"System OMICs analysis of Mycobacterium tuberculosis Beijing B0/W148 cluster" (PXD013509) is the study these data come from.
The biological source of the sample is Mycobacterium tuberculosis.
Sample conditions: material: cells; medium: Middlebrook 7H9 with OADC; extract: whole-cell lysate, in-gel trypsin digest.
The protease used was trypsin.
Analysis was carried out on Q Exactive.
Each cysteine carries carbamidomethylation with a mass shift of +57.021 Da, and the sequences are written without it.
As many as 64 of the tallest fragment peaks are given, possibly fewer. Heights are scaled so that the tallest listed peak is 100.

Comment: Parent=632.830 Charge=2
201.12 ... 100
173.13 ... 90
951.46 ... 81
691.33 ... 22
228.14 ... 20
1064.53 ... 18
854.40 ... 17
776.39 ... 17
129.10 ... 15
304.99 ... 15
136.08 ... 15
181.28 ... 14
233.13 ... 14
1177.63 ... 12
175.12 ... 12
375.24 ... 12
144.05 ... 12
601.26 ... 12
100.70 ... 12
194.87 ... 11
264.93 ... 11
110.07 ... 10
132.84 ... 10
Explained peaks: 175.12: y1; 375.24: y3; 691.33: y6; 854.40: y7; 951.46: y8; 1064.53: y9; 201.12: b2; 173.13: a2; 136.08: imm. Y
Matches:
1) TVLPYSNDLSR (0.99)
PTMs: none
Formula: C55H89N15O19
Explained intensity: 66%
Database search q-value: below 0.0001
Organism: Mycobacterium tuberculosis
Neutral mass: 1263.645 Da